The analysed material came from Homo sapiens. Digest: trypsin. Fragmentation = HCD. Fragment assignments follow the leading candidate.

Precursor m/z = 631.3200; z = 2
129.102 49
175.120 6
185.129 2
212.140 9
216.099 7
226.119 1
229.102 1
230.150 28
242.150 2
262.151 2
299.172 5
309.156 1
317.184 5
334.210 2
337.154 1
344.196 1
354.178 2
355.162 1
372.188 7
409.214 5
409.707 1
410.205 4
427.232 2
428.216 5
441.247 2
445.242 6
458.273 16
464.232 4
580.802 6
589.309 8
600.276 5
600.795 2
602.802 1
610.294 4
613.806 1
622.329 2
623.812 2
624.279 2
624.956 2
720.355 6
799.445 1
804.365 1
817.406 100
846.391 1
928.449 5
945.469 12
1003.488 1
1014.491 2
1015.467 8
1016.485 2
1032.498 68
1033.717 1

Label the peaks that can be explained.
y1 (175.120), y2 (262.151), y4 (458.273), y5 (589.309), y6 (720.355), y7 (817.406), y7++ (409.214), y8 (945.469), y9 (1032.498), y10++ (580.802), b2 (230.150), b3 (317.184), b4 (445.242), b7 (804.365), y3-NH3 (344.196), y4-NH3 (441.247), y8-NH3 (928.449), y8-H2O++ (464.232), y9-H2O (1014.491), y9-NH3 (1015.467), b2-H2O (212.140), b3-H2O (299.172), b4-H2O (427.232), b4-NH3 (428.216), prec-H2O++ (622.329), int(SQ) (216.099), int(QP) (226.119), int(PM) (229.102)

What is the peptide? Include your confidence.
TKSQPMMPVSR, probable, 90%